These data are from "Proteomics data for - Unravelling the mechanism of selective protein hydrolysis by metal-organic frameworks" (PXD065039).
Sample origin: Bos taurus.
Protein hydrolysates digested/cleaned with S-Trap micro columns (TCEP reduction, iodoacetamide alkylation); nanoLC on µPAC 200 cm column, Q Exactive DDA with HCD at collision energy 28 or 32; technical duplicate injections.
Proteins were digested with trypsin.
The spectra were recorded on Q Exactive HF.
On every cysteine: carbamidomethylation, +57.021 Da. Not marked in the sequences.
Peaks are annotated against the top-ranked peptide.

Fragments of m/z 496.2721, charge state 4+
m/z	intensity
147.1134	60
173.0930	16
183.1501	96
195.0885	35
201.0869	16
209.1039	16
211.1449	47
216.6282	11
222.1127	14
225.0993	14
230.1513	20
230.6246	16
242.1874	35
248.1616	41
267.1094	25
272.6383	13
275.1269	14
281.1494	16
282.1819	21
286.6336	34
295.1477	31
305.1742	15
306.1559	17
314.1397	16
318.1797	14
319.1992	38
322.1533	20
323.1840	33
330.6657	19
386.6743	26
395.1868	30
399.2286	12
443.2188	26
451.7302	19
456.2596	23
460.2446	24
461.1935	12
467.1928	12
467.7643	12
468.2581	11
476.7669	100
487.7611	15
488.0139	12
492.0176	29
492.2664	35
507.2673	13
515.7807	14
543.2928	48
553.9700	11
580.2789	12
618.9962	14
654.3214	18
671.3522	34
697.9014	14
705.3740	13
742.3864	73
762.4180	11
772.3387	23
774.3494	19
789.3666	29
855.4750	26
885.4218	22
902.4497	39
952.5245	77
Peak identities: 476.77 [y9^2+] | 183.15 [internal PL-28] | 952.52 [y9] | 742.39 [y7] | 147.11 [y1] | 543.29 [y5] | 211.14 [internal PL] | 248.16 [y2] | 902.45 [b8] | 319.20 [y3] | 195.09 [internal GH] | 492.27 [precursor-17^4+ 13C] | 242.19 [internal LK] | 286.63 [b5-17^2+] | 671.35 [y6] | 323.18 [b3] | 295.15 [b5^2+] | 395.19 [b7^2+] | 492.02 [precursor-17^4+] | 789.37 [b7] | 855.48 [y8] | 386.67 [b7-17^2+] | 443.22 [b4-17] | 267.11 [internal HE] | 460.24 [b4] | 456.26 [y4] | 772.34 [b7-17] | 885.42 [b8-17] | 282.18 [internal PLA] | 322.15 [b6-17^2+] | 230.15 [y2-18] | 330.67 [b6^2+] | 451.73 [b8^2+] | 654.32 [y6-17] | 306.16 [b3-17] | 201.09 [internal EA] | 230.62 [b4^2+] | 209.10 [internal HA] | 173.09 [internal AT] | 305.17 [b3-18] | 515.78 [b9^2+] | 275.13 [internal HH] | 225.10 [internal SH] | 222.11 [b4-17^2+] | 318.18 [y9^3+] | 507.27 [b9-17^2+] | 467.76 [y9-18^2+] | 461.19 [internal GHHE] | 467.19 [internal HEAE] | 468.26 [y9-17^2+] | 553.97 [y15^3+]
Proposed peptide: KGHHEAELKPLAQSHATK
Conf.: firm, 99%
Error: +5.0 ppm | Bond coverage: 15 of 17 | Protein match: Myoglobin (MB, P68082) | Protein positions: 80-97